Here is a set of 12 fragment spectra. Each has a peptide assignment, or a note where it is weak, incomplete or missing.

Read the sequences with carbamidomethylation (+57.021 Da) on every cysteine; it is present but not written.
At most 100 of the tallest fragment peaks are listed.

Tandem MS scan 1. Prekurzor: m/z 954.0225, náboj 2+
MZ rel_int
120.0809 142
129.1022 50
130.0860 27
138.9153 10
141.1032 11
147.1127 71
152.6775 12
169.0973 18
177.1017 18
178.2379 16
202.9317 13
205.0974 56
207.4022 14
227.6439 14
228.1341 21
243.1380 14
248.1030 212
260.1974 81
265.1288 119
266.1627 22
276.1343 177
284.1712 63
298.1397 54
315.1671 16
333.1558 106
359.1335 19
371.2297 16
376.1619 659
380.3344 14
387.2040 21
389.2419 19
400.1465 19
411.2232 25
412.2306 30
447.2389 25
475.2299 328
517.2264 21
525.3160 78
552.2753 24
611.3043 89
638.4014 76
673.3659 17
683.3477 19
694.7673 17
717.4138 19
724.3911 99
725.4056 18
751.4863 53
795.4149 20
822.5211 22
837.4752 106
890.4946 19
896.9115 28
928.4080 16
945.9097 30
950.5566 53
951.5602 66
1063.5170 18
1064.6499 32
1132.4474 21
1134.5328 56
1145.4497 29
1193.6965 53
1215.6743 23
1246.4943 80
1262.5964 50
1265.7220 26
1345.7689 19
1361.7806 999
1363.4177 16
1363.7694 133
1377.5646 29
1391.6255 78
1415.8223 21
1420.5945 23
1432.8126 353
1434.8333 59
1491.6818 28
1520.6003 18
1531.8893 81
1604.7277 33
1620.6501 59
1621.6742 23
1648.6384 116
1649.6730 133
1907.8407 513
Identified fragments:
| m/z | ion |
|---|---|
| 120.0809 | immonium F |
| 129.1022 | y(1)-H2O |
| 130.0860 | y(1)-NH3 |
| 141.1032 | int. AP-CO |
| 147.1127 | y(1) |
| 169.0973 | int. AP |
| 228.1341 | int. QV |
| 248.1030 | b(2) |
| 266.1627 | y(2)-H2O |
| 276.1343 | int. FQ |
| 284.1712 | y(2) |
| 298.1397 | int. PAE |
| 359.1335 | b(3)-NH3 |
| 376.1619 | b(3) |
| 411.2232 | int. PAEL |
| 412.2306 | y(3) |
| 447.2389 | a(4) |
| 475.2299 | b(4) |
| 525.3160 | y(4) |
| 611.3043 | int. PAELEA |
| 638.4014 | y(5) |
| 751.4863 | y(6) |
| 822.5211 | y(7) |
| 951.5602 | y(8) |
| 1064.6499 | y(9) |
| 1193.6965 | y(10) |
| 1361.7806 | y(12) |
| 1432.8126 | y(13) |
| 1531.8893 | y(14) |
Interpretation: (carb)-GFQVAPAELEALLLQHK
Confidence: highly likely, 85%

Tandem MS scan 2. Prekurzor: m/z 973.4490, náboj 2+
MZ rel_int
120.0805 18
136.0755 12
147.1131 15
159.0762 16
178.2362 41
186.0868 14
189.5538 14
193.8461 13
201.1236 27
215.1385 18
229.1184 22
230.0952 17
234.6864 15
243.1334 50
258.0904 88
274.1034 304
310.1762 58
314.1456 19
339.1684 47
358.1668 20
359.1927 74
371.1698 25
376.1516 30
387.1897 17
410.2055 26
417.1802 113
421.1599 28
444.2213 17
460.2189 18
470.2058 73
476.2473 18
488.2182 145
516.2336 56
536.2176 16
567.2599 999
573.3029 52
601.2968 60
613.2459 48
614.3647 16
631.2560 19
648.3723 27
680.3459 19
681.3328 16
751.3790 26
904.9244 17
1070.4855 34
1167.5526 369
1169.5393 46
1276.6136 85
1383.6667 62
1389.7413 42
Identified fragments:
| m/z | ion |
|---|---|
| 120.0805 | immonium F |
| 136.0755 | immonium Y |
| 147.1131 | y(1) |
| 159.0762 | b(2) |
| 201.1236 | int. DI-CO |
| 215.1385 | int. IE-CO |
| 229.1184 | int. DI |
| 230.0952 | int. PC-CO |
| 243.1334 | int. IE |
| 258.0904 | int. PC |
| 274.1034 | b(3) |
| 310.1762 | y(2) |
| 359.1927 | a(4) |
| 387.1897 | b(4) |
| 417.1802 | int. DFPG |
| 470.2058 | y(3) |
| 516.2336 | b(5) |
| 567.2599 | y(4) |
| 601.2968 | int. PGFDAI |
| 613.2459 | b(6)-H2O |
| 631.2560 | b(6) |
| 680.3459 | y(5) |
| 751.3790 | y(6) |
| 1070.4855 | y(9) |
| 1167.5526 | y(10) |
Interpretation: TGDIEDFPGFDAIPCYK at M+1
Confidence: highly likely, 90%

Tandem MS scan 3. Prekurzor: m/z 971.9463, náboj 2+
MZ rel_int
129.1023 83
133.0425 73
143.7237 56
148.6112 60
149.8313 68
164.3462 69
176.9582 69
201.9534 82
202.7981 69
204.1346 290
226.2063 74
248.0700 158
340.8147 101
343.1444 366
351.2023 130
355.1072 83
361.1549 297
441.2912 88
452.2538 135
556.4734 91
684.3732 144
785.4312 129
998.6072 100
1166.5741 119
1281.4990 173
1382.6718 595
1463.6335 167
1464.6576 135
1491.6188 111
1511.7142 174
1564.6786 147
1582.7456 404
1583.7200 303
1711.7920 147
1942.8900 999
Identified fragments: no assignments
Interpretation: not identified

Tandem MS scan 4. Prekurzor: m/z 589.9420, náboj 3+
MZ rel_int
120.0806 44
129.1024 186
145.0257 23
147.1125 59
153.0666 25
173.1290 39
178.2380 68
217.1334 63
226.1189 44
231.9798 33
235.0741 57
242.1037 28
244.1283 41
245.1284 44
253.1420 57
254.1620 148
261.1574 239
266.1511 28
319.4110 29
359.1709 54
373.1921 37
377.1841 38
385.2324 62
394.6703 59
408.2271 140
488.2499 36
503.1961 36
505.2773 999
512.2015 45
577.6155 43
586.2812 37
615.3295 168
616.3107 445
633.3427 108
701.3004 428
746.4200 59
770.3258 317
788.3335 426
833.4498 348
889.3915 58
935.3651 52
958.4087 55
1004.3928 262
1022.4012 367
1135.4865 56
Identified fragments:
| m/z | ion |
|---|---|
| 120.0806 | immonium F |
| 129.1024 | y(1)-H2O |
| 147.1125 | y(1) |
| 217.1334 | int. PF-CO |
| 226.1189 | int. QP |
| 235.0741 | int. SM(ox) |
| 244.1283 | y(2)-NH3 |
| 245.1284 | int. PF |
| 253.1420 | y(4)++ |
| 254.1620 | b(2) |
| 261.1574 | y(2) |
| 359.1709 | int. PFN |
| 394.6703 | b(6)++ |
| 408.2271 | y(3) |
| 488.2499 | y(4)-NH3 |
| 503.1961 | b(8)-NH3++ |
| 505.2773 | y(4) |
| 586.2812 | b(4) |
| 616.3107 | y(5)-NH3 |
| 633.3427 | y(5) |
| 701.3004 | b(5) |
| 746.4200 | y(6) |
| 770.3258 | b(6)-H2O |
| 788.3335 | b(6) |
| 833.4498 | y(7) |
| 935.3651 | b(7) |
| 958.4087 | b(8)-CH4SO |
| 1004.3928 | b(8)-H2O |
| 1022.4012 | b(8) |
| 1135.4865 | b(9) |
Interpretation: RPNW(diox)DSM(ox)SLQPFNK
Confidence: highly likely, 85%

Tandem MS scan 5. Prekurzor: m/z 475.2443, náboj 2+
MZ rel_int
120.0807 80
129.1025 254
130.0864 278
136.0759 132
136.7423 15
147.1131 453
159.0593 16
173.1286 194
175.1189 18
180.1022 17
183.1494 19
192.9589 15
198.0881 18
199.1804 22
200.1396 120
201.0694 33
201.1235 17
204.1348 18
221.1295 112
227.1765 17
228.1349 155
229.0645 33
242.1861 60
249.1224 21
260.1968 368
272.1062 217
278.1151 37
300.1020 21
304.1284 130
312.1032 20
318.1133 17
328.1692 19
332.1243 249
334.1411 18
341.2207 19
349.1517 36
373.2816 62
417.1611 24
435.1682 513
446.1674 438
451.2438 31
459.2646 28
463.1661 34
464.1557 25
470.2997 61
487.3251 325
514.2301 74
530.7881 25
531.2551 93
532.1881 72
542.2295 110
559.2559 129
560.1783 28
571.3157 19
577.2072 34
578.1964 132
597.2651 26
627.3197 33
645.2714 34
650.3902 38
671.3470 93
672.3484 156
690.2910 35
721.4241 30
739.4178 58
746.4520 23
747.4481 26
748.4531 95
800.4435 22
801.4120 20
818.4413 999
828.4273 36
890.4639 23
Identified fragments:
| m/z | ion |
|---|---|
| 129.1025 | y(1)-H2O |
| 130.0864 | y(1)-NH3 |
| 136.0759 | immonium Y |
| 147.1131 | y(1) |
| 199.1804 | int. II-CO |
| 200.1396 | int. NI-CO |
| 201.0694 | a(2) |
| 227.1765 | int. II |
| 228.1349 | int. NI |
| 229.0645 | b(2) |
| 242.1861 | y(2)-H2O |
| 260.1968 | y(2) |
| 272.1062 | a(3) |
| 278.1151 | int. YN |
| 300.1020 | b(3) |
| 332.1243 | int. D(-h2o)AY |
| 341.2207 | int. NII |
| 349.1517 | int. AYN |
| 373.2816 | y(3) |
| 435.1682 | a(4) |
| 446.1674 | int. D(-h2o)AYN |
| 463.1661 | b(4) |
| 470.2997 | y(4)-NH3 |
| 487.3251 | y(4) |
| 560.1783 | b(5)-NH3 |
| 577.2072 | b(5) |
| 650.3902 | y(5) |
| 690.2910 | b(6) |
| 721.4241 | y(6) |
| 801.4120 | y(7)-NH3 |
| 818.4413 | y(7) |
Interpretation: MD(-h2o)AYNIIK
Confidence: highly likely, 90%

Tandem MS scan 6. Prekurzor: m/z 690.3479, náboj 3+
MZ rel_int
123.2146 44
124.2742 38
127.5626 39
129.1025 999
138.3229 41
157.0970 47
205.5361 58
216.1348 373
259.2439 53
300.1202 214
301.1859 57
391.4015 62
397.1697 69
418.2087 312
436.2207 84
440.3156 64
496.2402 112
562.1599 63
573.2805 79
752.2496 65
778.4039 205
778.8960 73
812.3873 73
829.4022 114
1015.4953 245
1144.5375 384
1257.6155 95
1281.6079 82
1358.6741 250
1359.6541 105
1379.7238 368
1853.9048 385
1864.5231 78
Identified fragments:
| m/z | ion |
|---|---|
| 129.1025 | y(1)-H2O |
| 157.0970 | b(3)++ |
| 216.1348 | b(2) |
| 300.1202 | int. PSD |
| 397.1697 | int. PSDP |
| 418.2087 | y(3)-H2O |
| 436.2207 | y(3) |
| 496.2402 | int. PSDPV |
| 573.2805 | y(4) |
| 829.4022 | y(6) |
| 1015.4953 | y(8) |
| 1144.5375 | y(9) |
| 1257.6155 | y(10) |
| 1358.6741 | y(11) |
| 1853.9048 | y(16) |
Interpretation: SKPSDPVTLESVQQHW(ox)SK
Confidence: more likely than not, 75%

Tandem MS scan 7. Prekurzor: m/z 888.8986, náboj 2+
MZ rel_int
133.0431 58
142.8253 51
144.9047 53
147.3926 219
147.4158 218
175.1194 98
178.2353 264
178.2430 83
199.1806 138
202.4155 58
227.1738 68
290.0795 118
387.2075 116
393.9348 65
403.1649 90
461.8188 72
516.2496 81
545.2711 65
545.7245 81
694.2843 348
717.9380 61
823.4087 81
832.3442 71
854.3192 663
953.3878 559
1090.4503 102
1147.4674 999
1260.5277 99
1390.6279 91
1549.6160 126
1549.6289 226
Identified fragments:
| m/z | ion |
|---|---|
| 133.0431 | immonium C(cam) |
| 175.1194 | y(1) |
| 199.1806 | a(2) |
| 227.1738 | b(2) |
| 290.0795 | int. CE |
| 387.2075 | b(3) |
| 403.1649 | int. ICE |
| 516.2496 | b(4) |
| 545.7245 | y(8)++ |
| 694.2843 | y(5) |
| 823.4087 | b(7) |
| 854.3192 | y(6) |
| 953.3878 | y(7) |
| 1090.4503 | y(8) |
| 1147.4674 | y(9) |
| 1260.5277 | y(10) |
| 1549.6160 | y(12) |
Interpretation: IICELGHVCPMMCR at M+1
Confidence: almost certain, 99%

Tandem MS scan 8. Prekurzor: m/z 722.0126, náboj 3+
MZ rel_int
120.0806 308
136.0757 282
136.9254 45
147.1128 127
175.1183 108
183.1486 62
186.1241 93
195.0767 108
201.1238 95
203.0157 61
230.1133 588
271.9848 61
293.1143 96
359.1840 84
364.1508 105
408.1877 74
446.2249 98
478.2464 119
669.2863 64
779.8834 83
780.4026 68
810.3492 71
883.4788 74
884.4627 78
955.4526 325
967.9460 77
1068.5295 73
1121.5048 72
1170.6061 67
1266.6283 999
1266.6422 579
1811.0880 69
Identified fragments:
| m/z | ion |
|---|---|
| 120.0806 | immonium F |
| 136.0757 | immonium Y |
| 147.1128 | y(1) |
| 230.1133 | b(2) |
| 446.2249 | y(4) |
| 955.4526 | y(7) |
| 1068.5295 | y(8) |
| 1266.6422 | y(10) |
Interpretation: TQYDVSGFPTIYW(diox)KPSDK
Confidence: about even, 40%

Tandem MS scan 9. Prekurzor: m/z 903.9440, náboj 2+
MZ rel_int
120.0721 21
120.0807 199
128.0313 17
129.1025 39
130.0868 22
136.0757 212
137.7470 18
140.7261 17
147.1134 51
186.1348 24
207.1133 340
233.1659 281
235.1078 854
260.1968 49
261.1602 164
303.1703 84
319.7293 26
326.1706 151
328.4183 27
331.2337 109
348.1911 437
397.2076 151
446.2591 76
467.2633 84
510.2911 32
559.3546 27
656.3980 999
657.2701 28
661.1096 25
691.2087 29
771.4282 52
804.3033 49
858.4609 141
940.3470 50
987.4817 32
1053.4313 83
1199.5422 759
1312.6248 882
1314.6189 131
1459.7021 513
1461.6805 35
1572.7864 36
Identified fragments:
| m/z | ion |
|---|---|
| 120.0807 | immonium F |
| 129.1025 | y(1)-H2O |
| 130.0868 | y(1)-NH3 |
| 136.0757 | immonium Y |
| 147.1134 | y(1) |
| 207.1133 | a(2) |
| 233.1659 | int. LF-CO |
| 235.1078 | b(2) |
| 260.1968 | y(2) |
| 261.1602 | int. LF |
| 326.1706 | int. DPL |
| 331.2337 | y(3) |
| 348.1911 | b(3) |
| 397.2076 | int. PLDA |
| 446.2591 | y(4) |
| 510.2911 | int. PLDAL |
| 559.3546 | y(5) |
| 656.3980 | y(6) |
| 771.4282 | y(7) |
| 858.4609 | y(8) |
| 987.4817 | y(9) |
| 1199.5422 | y(11) |
| 1312.6248 | y(12) |
| 1459.7021 | y(13) |
| 1572.7864 | y(14) |
Interpretation: YALFLD(-h2o)DESDPLDALK
Confidence: less likely, 35%
Not ruled out: YALFLDD(-h2o)ESDPLDALK (less likely, 35%); YALFLDDE(-h2o)SDPLDALK (less likely, 20%)

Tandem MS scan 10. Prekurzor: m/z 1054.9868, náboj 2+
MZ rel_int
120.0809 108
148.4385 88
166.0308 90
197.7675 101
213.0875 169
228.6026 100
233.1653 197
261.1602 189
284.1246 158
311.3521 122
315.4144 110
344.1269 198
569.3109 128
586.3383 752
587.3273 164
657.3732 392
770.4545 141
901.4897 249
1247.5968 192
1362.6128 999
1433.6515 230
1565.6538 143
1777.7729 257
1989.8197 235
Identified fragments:
| m/z | ion |
|---|---|
| 120.0809 | immonium F |
| 213.0875 | int. PD |
| 233.1653 | a(2) |
| 261.1602 | b(2) |
| 284.1246 | int. APD |
| 344.1269 | int. PDM |
| 569.3109 | y(5)-NH3 |
| 586.3383 | y(5) |
| 657.3732 | y(6) |
| 770.4545 | y(7) |
| 901.4897 | y(8) |
| 1247.5968 | y(11) |
| 1362.6128 | y(12) |
| 1433.6515 | y(13) |
Interpretation: FLAPDMADCADMLAPNTVR at M+1
Confidence: highly likely, 90%

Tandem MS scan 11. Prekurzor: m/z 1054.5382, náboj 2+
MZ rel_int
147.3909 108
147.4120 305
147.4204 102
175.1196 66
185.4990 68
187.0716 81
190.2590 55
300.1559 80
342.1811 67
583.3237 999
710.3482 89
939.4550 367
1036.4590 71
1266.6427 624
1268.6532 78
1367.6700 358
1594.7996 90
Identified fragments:
| m/z | ion |
|---|---|
| 187.0716 | b(2) |
| 300.1559 | b(3) |
| 583.3237 | y(6) |
| 1266.6427 | y(12) |
| 1367.6700 | y(13) |
| 1594.7996 | y(15) |
Interpretation: EGLVNNLTPESLEQPGGPQK at M+1
Confidence: highly likely, 90%

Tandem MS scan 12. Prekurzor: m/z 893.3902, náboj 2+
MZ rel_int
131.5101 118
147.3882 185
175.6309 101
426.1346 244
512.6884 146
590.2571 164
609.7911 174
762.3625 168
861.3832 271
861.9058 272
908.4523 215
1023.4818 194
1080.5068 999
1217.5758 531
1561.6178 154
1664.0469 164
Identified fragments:
| m/z | ion |
|---|---|
| 426.1346 | b(3) |
| 512.6884 | b(9)++ |
| 908.4523 | y(8) |
| 1023.4818 | y(9) |
| 1080.5068 | y(10) |
| 1217.5758 | y(11) |
Interpretation: M(ox)DYAAHGDFNSSQLGR at M+1
Confidence: highly likely, 90%

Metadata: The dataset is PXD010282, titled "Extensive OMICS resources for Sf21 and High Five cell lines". Species listed for the study: Spodoptera frugiperda and Trichoplusia ni. The proteins had been digested by trypsin. Charge deconvolution was applied to those fragments whose charge was readable.